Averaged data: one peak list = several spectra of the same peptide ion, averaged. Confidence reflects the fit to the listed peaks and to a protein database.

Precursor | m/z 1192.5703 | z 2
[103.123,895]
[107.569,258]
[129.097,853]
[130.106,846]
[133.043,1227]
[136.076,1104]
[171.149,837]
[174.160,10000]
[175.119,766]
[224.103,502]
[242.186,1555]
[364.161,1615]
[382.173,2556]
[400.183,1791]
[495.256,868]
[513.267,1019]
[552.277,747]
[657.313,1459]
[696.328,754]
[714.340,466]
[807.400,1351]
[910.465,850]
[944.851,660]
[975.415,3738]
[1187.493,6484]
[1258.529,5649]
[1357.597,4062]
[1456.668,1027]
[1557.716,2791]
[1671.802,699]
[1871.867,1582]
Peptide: SGPSAIGGSITVVAPDSC[+57.0215]APC[+57.0215]QPR (confidence 0.90)
Modifications: carbamidomethylation on C18 and carbamidomethylation on C21
Molecular formula: C98H162N30O35S2
Calculated mass: 2383.1260 Da
Intensity explained: 65%
Cleavages seen: 11 of 23
Protein: Keratin, type II cuticular Hb5 (KRT85, P78386)
Location: 469-492
Labelled peaks: 1187.493 y10 | 1258.529 y11 | 1357.597 y12 | 975.415 y8 | 1557.716 y14 | 382.173 b5-H2O | 400.183 b5 | 1871.867 y18 | 657.313 y5 | 133.043 Imm-C(cam) | 1456.668 y13 | 513.267 b6 | 495.256 b6-H2O | 910.465 b11-H2O | 175.119 y1 | 696.328 b9-H2O | 552.277 b7-H2O | 224.103 b3-H2O | 714.340 b9

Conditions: Sampled organism(s): Homo sapiens. Tandem mass spectra were obtained by HCD.